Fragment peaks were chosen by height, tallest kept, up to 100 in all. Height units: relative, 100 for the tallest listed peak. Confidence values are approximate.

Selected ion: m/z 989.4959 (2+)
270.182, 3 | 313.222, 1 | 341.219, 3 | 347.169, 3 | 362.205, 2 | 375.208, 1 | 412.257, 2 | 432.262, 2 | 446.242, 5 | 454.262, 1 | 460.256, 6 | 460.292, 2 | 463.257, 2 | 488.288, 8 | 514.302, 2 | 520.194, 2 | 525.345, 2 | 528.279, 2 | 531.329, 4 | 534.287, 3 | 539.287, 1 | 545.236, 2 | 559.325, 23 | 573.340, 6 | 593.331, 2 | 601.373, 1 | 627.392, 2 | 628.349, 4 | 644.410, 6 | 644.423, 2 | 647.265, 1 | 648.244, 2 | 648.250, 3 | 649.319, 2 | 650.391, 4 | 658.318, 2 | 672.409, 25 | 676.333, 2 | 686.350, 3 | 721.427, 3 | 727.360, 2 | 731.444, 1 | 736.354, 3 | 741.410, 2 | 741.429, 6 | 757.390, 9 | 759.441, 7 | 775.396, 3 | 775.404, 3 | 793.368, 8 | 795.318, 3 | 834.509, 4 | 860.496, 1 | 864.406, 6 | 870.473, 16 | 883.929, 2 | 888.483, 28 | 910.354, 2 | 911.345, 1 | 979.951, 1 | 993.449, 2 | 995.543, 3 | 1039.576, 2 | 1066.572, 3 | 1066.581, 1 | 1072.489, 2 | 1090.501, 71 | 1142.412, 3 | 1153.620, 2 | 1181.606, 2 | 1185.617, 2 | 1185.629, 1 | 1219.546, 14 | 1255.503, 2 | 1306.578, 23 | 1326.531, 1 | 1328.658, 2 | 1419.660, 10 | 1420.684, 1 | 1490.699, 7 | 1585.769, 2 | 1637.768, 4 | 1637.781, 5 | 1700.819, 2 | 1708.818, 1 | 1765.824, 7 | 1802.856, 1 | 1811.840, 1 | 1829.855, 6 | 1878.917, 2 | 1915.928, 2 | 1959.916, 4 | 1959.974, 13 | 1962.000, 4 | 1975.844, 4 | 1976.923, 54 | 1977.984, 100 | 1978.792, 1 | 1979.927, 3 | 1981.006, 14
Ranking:
  VIGAFALSEPEAGSDATSQK - 0.99
PTMs: none | Molecular formula: C85H136N22O32 | Error: +4.1 ppm | Share of listed intensity explained: 63% | Precursor neutral mass: 1976.977 Da | Order not fixed by the main ion series: S18-K20
Fragment annotation: 1977.984 precursor, 1090.501 y11, 888.483 b9, 672.409 b7, 559.325 b6, 1306.578 y13, 870.473 b9-H2O, 1219.546 y12, 1419.660 y14, 793.368 y8, 488.288 b5, 759.441 b8, 1765.824 y18, 1490.699 y15, 644.410 a7, 741.429 b8-H2O, 864.406 y9, 531.329 a6, 1637.768 y16, 341.219 b4, 736.354 y7, 347.169 int GAFA, 270.182 b3, 534.287 y5, 460.292 a5, 1878.917 y19, 463.257 y4, 1185.617 b12, 1072.489 y11-H2O, 649.319 y6, 362.205 y3, 993.449 y10, 731.444 a8, 1708.818 y17, 313.222 a4

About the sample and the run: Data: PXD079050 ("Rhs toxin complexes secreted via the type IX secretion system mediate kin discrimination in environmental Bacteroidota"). The sample is from Chryseobacterium nematophagum. The sample: material: culture supernatant (secreted proteins); time: overnight culture; extract: TCA precipitation. The sample was digested using trypsin. MS instrument: timsTOF HT.